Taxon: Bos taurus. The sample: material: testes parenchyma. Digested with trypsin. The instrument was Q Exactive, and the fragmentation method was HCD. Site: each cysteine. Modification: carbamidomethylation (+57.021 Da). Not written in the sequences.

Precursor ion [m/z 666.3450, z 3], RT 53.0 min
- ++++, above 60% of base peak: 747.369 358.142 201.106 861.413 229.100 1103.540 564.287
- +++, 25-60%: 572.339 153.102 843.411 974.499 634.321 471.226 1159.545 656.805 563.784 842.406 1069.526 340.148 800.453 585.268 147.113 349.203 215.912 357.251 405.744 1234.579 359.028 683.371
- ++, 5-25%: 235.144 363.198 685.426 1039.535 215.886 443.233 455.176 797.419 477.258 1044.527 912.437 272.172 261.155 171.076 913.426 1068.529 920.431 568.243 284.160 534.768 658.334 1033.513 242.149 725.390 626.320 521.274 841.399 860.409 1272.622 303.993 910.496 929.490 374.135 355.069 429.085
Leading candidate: RKPDEVLDDEDIGSAPLK - 99%
PTMs: none
Precursor error: +0.9 ppm
Matched intensity: 22%
Bonds covered: 10 of 17
Source protein: Basigin (BSG, F6RFP6)
Measured neutral mass: 1996.013 Da
Peak labels: 147.11 y1+; 357.25 y3+; 572.34 y6+; 685.43 y7+; 800.45 y8+; 929.49 y9+; 1044.53 y10+; 1159.55 y11+; 1272.62 y12+; 626.32 b5+; 725.39 b6+; 363.20 b6++; 477.26 b8++; 1068.53 b9+; 534.77 b9++; 656.81 b11++; 912.44 y17-NH3++; 860.41 b16-H2O++